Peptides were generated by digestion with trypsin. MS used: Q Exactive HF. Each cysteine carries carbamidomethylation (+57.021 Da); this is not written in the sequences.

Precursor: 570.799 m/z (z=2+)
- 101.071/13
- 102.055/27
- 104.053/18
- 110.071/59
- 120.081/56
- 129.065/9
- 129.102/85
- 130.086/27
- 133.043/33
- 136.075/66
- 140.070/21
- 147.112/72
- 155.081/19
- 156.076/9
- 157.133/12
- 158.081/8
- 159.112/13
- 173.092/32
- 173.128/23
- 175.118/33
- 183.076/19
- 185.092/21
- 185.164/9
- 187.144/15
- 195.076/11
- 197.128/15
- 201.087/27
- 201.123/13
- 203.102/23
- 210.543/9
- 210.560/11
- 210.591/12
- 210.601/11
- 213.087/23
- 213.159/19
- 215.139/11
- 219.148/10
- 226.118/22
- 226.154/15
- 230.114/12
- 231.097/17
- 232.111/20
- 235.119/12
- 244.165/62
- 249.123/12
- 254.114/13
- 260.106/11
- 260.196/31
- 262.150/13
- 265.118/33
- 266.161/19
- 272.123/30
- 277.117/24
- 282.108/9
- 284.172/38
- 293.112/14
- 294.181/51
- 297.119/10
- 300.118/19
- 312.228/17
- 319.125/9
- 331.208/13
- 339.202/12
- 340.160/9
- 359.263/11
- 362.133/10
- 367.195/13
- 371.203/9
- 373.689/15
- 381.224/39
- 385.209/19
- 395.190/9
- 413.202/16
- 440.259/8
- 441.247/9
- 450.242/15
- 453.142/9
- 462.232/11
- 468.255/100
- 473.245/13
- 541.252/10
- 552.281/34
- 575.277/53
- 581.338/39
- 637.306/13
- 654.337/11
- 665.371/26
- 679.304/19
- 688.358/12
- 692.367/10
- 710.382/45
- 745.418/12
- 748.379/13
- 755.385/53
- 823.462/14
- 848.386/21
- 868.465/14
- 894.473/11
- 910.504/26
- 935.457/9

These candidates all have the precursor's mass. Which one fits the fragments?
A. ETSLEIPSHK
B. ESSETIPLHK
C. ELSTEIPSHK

A

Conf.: confident
Fragment annotation: {"y4": 468.255, "y1-H2O": 129.102, "y1": 147.112, "immonium H": 110.071, "y6": 710.382, "y5": 581.338, "y2": 284.172, "a1": 102.055, "y1-NH3": 130.086, "y8": 910.504, "b2-H2O": 213.087, "a2": 203.102, "b3-H2O": 300.118, "y2-H2O": 266.161, "b2": 231.097, "b4-H2O": 413.202, "y4-H2O": 450.242, "y7": 823.462, "y6-H2O": 692.367, "y3": 371.203}